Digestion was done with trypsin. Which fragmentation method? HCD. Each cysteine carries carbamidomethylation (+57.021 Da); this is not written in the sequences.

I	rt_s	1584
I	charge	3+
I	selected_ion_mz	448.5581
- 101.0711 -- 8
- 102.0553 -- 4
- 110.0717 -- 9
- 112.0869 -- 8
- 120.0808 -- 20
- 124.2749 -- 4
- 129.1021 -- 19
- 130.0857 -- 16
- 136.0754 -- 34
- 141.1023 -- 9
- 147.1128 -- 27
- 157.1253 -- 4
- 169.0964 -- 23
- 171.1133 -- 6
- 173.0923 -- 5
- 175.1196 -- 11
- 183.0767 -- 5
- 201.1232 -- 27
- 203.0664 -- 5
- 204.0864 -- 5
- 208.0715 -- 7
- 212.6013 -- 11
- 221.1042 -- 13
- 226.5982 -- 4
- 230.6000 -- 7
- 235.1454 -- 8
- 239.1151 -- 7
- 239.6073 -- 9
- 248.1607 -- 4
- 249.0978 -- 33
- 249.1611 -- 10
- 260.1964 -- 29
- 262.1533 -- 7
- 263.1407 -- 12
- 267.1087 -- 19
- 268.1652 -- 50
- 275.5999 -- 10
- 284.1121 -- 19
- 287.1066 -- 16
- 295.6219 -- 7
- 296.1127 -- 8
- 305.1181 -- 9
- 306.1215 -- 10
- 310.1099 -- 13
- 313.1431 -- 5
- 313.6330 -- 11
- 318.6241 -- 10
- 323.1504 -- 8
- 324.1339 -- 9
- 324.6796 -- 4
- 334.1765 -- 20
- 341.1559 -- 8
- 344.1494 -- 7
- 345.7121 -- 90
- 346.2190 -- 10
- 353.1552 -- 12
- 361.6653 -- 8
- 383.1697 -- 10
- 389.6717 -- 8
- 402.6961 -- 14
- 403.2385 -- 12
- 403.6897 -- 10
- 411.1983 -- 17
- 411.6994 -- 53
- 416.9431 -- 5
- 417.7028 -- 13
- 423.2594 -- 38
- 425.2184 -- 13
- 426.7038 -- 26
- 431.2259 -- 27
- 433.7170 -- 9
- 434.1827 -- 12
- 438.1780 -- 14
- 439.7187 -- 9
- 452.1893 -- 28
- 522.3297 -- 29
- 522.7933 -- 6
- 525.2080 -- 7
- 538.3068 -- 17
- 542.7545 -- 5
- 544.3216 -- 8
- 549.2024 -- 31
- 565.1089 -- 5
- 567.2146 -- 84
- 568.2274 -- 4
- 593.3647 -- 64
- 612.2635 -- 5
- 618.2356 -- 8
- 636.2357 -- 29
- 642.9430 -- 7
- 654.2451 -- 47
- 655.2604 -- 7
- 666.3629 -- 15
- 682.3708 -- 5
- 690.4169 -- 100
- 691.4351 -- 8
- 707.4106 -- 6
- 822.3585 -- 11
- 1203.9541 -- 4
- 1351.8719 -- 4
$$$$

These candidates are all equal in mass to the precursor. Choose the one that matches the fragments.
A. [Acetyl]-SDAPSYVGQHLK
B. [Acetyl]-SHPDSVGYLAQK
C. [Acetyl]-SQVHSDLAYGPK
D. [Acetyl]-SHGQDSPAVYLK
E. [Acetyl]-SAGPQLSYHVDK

D; [Acetyl]-SHGQDSPAVYLK. Totals of matched b and y ions: 2 for A, 3 for B, 1 for C, 14 for D and 2 for E.

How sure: 99%
Assignments:
m/z 101.0711: imm Q
m/z 102.0553: a1
m/z 110.0717: imm H
m/z 129.1021: y1-H2O
m/z 130.0857: y1-NH3
m/z 136.0754: imm Y
m/z 141.1023: internal PA-CO
m/z 147.1128: y1
m/z 169.0964: internal PA
m/z 171.1133: internal AV
m/z 203.0664: internal DS
m/z 226.5982: b4²⁺
m/z 235.1454: internal VY-CO
m/z 239.1151: a2
m/z 249.0978: b2-H2O
m/z 260.1964: y2
m/z 263.1407: internal VY
m/z 267.1087: b2
m/z 268.1652: internal PAV
m/z 275.5999: b5-NH3²⁺
m/z 284.1121: b5²⁺
m/z 306.1215: b3-H2O
m/z 318.6241: b6-H2O²⁺
m/z 324.1339: b3
m/z 334.1765: internal AVY
m/z 345.7121: y6²⁺
m/z 423.2594: y3
m/z 431.2259: internal PAVY
m/z 434.1827: b4-H2O
m/z 452.1893: b4
m/z 522.3297: y4
m/z 549.2024: b5-H2O
m/z 567.2146: b5
m/z 593.3647: y5
m/z 636.2357: b6-H2O
m/z 654.2451: b6
m/z 690.4169: y6